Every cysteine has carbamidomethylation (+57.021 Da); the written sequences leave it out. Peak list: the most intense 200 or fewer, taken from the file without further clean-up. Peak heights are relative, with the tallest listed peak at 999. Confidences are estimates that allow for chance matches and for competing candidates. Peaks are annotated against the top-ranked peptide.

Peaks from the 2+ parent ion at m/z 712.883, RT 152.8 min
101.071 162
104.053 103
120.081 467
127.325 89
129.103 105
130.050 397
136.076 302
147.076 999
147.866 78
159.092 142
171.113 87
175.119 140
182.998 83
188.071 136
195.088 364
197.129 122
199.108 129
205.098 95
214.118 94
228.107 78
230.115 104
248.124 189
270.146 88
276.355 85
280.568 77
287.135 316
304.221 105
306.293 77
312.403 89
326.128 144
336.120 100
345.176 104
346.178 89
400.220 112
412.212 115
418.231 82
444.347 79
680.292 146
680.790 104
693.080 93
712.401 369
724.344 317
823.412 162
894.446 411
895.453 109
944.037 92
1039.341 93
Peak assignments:
| m/z | ion |
|---|---|
| 147.076 | y1+ |
| 248.124 | y2+ |
| 418.231 | y4+ |
| 195.088 | b2+ |
| 326.128 | b3+ |
| 724.344 | b7+ |
| 823.412 | b8+ |
| 412.212 | b8++ |
| 894.446 | b9+ |
| 130.050 | y1-NH3+ |
| 230.115 | y2-H2O+ |
| 287.135 | y3-H2O+ |
| 400.220 | y4-H2O+ |
| 171.113 | internal VA |
| 101.071 | Q immonium |
| 104.053 | M immonium |
| 895.453 | b9+ iso1 |
Putative peptide: GHMLADVVAIIGTQ - very strong
Modifications: none
Molecular formula: C62H105N17O19S
Theoretical neutral mass: 1423.7493 Da
Matched intensity: 52%
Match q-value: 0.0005
From protein: NADH dehydrogenase [ubiquinone] iron-sulfur protein 2, mitochondrial (NDUFS2, O75306)
Organism: Homo sapiens
Measured neutral mass: 1423.751 Da
Termini: one end was not made by the enzyme
Order not shown by the fragments: G1-H2, L4-V7, I11-G12

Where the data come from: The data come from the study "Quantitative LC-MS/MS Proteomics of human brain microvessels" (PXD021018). The sample comes from Homo sapiens. Recorded for this sample: material: brain microvessels; extract: tryptic peptides (FASP). Proteins were digested with trypsin. The instrument in this experiment was Q Exactive HF; ions were fragmented by HCD.